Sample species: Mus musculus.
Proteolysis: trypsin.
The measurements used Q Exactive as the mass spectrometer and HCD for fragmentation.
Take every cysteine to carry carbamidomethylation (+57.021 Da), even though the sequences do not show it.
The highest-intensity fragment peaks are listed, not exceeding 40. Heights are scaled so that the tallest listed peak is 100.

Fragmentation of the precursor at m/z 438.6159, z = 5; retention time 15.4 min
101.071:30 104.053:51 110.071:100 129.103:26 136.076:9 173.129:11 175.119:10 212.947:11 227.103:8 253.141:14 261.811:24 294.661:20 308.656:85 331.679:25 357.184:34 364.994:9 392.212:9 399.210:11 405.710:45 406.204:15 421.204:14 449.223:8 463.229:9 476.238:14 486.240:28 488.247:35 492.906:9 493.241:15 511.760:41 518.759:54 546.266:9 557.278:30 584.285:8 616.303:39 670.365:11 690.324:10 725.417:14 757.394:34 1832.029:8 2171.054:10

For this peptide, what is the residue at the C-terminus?
R, arginine.

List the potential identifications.
HRGHQPPPEMAGHSLASSHR (99%)

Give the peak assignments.
ion	m/z
Imm-H	110.071
b5^2	308.656
b9^2	518.759
Imm-M	104.053
b7^2	405.710
y10^2	511.760
b5	616.303
b4	488.247
b6^2	357.184
y7	757.394
y5	557.278
Imm-Q	101.071
y4	486.240
y14^3 isotope	493.241
y7^3	253.141
y9^2	476.238
y6	670.365
y3	399.210
y1	175.119
y13^2	690.324
y14^3	492.906
int. PE	227.103
b10^2	584.285

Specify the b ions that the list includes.
b4, b5, b6, b7, b9 and b10.

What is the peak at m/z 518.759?
The m/z 518.759 peak is b9^2, meaning the first 9 residues (HRGHQPPPE), charge 2+.

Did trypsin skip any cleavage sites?
1 (after R2).

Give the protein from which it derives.
Calsyntenin-3 (Clstn3, Q99JH7), residues 821 to 840.